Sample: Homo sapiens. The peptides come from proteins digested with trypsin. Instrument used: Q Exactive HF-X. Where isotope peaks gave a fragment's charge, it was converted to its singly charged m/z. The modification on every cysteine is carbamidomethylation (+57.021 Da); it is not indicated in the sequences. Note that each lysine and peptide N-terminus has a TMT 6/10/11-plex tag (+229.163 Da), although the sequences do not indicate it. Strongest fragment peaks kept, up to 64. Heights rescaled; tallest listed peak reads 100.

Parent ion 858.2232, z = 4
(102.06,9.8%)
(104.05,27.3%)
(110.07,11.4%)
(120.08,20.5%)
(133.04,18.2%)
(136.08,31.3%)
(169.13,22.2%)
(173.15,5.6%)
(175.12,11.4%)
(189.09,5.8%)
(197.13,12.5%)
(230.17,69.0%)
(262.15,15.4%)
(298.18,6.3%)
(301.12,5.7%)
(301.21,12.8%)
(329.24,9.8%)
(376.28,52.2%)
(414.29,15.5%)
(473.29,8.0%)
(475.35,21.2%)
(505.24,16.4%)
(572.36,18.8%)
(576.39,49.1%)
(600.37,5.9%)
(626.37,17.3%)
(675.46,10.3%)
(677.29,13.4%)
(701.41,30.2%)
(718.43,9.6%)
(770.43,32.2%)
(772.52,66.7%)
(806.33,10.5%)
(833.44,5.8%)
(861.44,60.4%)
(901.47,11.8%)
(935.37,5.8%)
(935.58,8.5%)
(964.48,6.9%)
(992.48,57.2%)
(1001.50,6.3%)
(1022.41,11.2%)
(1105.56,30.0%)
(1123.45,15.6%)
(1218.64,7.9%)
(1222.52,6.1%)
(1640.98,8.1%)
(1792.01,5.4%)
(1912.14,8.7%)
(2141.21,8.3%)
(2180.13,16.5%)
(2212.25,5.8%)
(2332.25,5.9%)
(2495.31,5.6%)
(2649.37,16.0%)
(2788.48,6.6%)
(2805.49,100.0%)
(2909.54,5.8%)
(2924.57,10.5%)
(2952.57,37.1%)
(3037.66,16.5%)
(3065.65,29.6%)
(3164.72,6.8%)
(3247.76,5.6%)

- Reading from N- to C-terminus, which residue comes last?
  K = lysine.

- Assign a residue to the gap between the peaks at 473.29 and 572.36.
  They sit 99.07 apart, and that matches valine (V) (residue mass 99.07).

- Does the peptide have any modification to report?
  None to report.

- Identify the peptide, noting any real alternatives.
  1. VSGVECMIIANDATVKGGAYYPVTVK - 0.99

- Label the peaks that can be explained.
  imm E: 102.06
imm M: 104.05
imm C(cam): 133.04
imm Y: 136.08
internal PV-CO: 169.13
internal PV: 197.13
tag ion: 230.17
internal PVT: 298.18
internal AND: 301.12
b_1+: 329.24
y_1+: 376.28
b_3+: 473.29
y_2+: 475.35
b_4+: 572.36
y_3+: 576.39
y_4+: 675.46
b_5+: 701.41
y_5+: 772.52
a_6+: 833.44
b_6+: 861.44
y_6+: 935.58
a_7+: 964.48
b_7+: 992.48
b_8+: 1105.56
b_9+: 1218.64
y_11+: 1640.98
y_14+: 1912.14
y_16+: 2141.21
y_17+: 2212.25
b_19+: 2332.25
b_20+: 2495.31

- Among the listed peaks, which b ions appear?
  b1, b3, b4, b5, b6, b7, b8, b9, b19 and b20.